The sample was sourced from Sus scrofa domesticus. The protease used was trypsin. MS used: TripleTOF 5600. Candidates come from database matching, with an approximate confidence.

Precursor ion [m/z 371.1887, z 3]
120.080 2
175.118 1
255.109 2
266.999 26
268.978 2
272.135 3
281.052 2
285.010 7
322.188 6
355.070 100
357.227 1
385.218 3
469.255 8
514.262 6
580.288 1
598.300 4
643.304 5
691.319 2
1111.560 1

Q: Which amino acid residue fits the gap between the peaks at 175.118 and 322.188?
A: Difference 147.070, in line with phenylalanine (F) (residue mass 147.068).

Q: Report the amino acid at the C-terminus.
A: Arginine (R).

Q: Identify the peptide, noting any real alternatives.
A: DRIEEFFR
Estimated confidence: 99%

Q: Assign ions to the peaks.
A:
y1 +R 175.118
y2 +F 322.188
y3 +F 469.255
y4 +E 598.300
b2 +DR 272.135
b3 +I 385.218
b4 +E 514.262
b5 +E 643.304
y4-H2O 580.288
b2-NH3 255.109
a3 357.227
precursor 1111.560
imm F 120.080

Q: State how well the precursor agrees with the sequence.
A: Theoretical m/z 371.1892; mass error -1.4 ppm.

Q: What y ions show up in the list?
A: y1, y2, y3 and y4.

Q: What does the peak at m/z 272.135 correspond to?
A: The ion at m/z 272.135 is b2, corresponding to the first 2 residues (DR), charge 1+.

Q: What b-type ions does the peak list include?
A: b2, b3, b4 and b5.